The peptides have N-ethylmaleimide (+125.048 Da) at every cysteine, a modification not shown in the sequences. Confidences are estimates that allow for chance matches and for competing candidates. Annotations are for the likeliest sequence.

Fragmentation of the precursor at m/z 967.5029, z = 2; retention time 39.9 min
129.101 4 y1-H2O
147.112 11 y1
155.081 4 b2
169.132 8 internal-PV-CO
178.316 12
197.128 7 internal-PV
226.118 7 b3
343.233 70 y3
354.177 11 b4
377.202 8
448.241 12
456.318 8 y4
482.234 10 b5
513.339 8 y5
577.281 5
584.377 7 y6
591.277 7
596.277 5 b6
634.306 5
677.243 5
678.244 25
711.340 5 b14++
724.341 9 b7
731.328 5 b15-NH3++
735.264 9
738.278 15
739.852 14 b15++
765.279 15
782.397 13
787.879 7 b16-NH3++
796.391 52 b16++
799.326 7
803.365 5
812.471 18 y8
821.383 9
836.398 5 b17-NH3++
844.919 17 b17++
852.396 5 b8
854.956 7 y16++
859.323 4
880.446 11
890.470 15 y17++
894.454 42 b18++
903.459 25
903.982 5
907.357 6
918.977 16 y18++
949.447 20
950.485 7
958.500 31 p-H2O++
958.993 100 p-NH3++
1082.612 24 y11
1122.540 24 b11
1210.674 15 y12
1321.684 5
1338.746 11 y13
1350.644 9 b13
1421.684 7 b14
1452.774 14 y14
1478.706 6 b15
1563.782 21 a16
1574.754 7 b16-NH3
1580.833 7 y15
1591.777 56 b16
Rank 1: PGAQQNQQGGRPMAGLPVK
Confidence: very strong
Monoisotopic mass: 1932.9952 Da
Mass error: -2.0 ppm
Bonds covered: 15 of 18
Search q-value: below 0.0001
Measured neutral mass: 1932.991 Da
Order not fixed by the main ion series: G9-R11, P12-M13

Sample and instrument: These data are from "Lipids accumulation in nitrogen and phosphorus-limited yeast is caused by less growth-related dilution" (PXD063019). Species listed for the study: Yarrowia lipolytica and Rhodotorula toruloides. Recorded for this sample: strain: IFO0880; material: cells; method: label-free data-dependent acquisition, Orbitrap Fusion Lumos. The enzyme used for digestion was trypsin. Fragmentation type: HCD.